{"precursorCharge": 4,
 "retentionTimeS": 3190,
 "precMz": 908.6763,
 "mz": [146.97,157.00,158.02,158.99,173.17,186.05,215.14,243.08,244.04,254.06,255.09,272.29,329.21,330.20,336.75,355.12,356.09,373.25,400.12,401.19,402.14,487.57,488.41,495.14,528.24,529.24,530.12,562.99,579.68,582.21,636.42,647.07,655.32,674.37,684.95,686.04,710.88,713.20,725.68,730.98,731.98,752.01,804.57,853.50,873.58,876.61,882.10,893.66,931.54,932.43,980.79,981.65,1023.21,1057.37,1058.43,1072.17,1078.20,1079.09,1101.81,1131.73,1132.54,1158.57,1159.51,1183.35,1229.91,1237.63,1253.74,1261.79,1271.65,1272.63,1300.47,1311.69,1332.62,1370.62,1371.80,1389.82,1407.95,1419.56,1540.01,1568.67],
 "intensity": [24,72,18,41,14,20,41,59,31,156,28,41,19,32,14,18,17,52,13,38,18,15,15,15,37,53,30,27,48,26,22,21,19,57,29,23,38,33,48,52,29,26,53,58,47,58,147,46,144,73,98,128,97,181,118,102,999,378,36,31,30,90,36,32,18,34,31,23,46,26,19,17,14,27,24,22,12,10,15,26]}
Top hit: ASIEPPEEEEEERPVVNGNGVVITPESSEHEDK
Confidence in the match: 90%
PTMs: none; Monoisotopic mass: 3630.6809 Da; Precursor error: -1.3 ppm; Matched intensity: 46%; Observed mass: 3630.676 Da; Order not fixed by the main ion series: A1-S2, P5-E8, E9-V21, P25-E29, H30-K33
Matched peaks: 158.99 (b_2) | 254.06 (b_3-H2O) | 272.29 (b_3) | 401.19 (b_4) | 528.24 (y_4) | 529.24 (y_9^2) | 636.42 (y_11^2) | 853.50 (b_8) | 1057.37 (y_9) | 1058.43 (y_9 13C) | 1072.17 (y_29-H2O^3) | 1078.20 (y_29^3) | 1131.73 (b_21^2) | 1158.57 (y_10) | 1159.51 (y_10 13C) | 1237.63 (b_23^2) | 1253.74 (y_11-H2O) | 1271.65 (y_11) | 1272.63 (y_11 13C) | 1370.62 (y_12) | 1371.80 (y_12 13C)

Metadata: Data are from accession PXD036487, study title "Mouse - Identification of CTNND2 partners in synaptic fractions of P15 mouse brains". The sample under study is from Mus musculus. Sample details: strain: Swiss; material: brain synaptic membrane fraction; time: postnatal day 15. Enzymatic digestion was performed using trypsin. Which instrument and fragmentation? Orbitrap Fusion and HCD. Fragment masses are of low resolution, good to about 0.5 m/z.